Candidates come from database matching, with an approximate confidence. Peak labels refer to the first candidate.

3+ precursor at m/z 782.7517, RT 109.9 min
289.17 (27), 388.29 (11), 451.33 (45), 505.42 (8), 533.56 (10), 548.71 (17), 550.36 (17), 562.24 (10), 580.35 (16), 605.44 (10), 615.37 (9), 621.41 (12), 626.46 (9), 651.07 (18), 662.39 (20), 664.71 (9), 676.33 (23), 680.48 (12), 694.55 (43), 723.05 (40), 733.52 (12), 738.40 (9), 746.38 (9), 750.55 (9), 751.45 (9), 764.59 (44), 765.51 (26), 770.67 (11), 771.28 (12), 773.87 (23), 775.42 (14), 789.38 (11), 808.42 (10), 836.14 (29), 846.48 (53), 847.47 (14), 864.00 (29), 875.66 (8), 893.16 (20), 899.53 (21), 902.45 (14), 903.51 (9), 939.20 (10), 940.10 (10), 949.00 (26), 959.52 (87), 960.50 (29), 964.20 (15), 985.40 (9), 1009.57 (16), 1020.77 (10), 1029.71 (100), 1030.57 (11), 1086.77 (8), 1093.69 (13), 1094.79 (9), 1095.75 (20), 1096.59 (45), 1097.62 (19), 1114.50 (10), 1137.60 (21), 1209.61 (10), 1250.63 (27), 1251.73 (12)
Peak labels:
m/z 289.17: y2
m/z 505.42: a2 or b6(2+)
m/z 548.71: y10(2+)
m/z 562.24: y5
m/z 605.44: y11(2+) or y16(3+)
m/z 662.39: b3
m/z 676.33: y6
m/z 694.55: b9(2+)
m/z 723.05: b10(2+)
m/z 775.42: b4
m/z 789.38: y7
m/z 836.14: b12(2+)
m/z 846.48: b5
m/z 847.47: b5 M+1
m/z 893.16: b13(2+)
m/z 902.45: y8
m/z 903.51: y8 M+1
m/z 959.52: y9
m/z 960.50: y9 M+1
m/z 964.20: y17(2+)
m/z 1009.57: b6
m/z 1029.71: b16(2+)
m/z 1086.77: b17(2+)
m/z 1096.59: y10
m/z 1097.62: y10 M+1
m/z 1137.60: b7
m/z 1209.61: y11
m/z 1250.63: b8
m/z 1251.73: b8 M+1
Best candidate: (tmtpro)-DLELAYQLHGLLNTGDNR (prob. 99%)
Mods: a TMTpro tag on the N-terminus | Theoretical neutral mass: 2345.2300 Da | Intensity explained: 59% | Backbone bonds with an ion: 14 of 17 | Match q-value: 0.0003 | Residues the ladder does not order: L2-E3, T14-D16

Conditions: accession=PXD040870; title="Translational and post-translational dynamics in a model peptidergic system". The biological source of the sample is Rattus norvegicus. Recorded for this sample: strain: Sprague Dawley; material: supraoptic nucleus (neuronal cell bodies); group: treatments mixed within TMT plex: control and 48 h water deprivation; fraction: 12. Peptides were generated by digestion with trypsin. Note that the data were acquired on Orbitrap Fusion Lumos with CID fragmentation. Low-resolution MS/MS; allow 0.5 m/z on fragment masses.